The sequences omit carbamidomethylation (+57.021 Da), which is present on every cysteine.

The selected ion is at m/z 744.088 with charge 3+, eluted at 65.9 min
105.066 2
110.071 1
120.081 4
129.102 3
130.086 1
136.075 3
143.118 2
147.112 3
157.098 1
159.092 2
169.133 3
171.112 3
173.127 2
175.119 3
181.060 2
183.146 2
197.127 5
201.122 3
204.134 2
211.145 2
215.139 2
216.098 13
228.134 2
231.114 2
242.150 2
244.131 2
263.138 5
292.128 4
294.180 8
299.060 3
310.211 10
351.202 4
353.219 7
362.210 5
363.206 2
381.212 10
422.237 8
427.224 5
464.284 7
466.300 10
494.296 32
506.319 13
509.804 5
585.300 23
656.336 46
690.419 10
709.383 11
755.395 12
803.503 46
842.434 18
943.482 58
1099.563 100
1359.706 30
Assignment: SQPSPVLPVLLGVTSVAYGAFK
Confidence: almost certain, 99%
Mods: none
Intensity explained: 66%
Cleavages seen: 10 of 21
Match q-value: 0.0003
Interpreted peaks: 120.08 immonium F, 129.10 y1-H2O+, 130.09 y1-NH3+, 136.08 immonium Y, 143.12 internal LG-CO, 147.11 y1+, 157.10 internal GV, 169.13 internal PV-CO, 171.11 internal LG, 173.13 internal VT-CO, 197.13 internal PV, 201.12 internal VT, 211.15 internal LP, 216.10 b2+, 292.13 internal AYG, 294.18 y2+, 310.21 internal PVL, 381.21 internal PSPV, 422.24 y4+, 494.30 internal PSPVL, 585.30 y5+, 656.34 y6+, 709.38 b7+, 842.43 y8+, 943.48 y9+, 1099.56 y11+

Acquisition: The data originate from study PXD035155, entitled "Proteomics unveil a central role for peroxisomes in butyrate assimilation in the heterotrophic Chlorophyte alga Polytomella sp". The sample was obtained from Polytomella sp. SAG 198.80. Conditions of this sample: strain: SAG 198.80; material: cells; medium: HBP medium with butyrate (1 gC/L); time: exponential growth phase. Digested with trypsin. Mass spectrometer used: Q Exactive HF.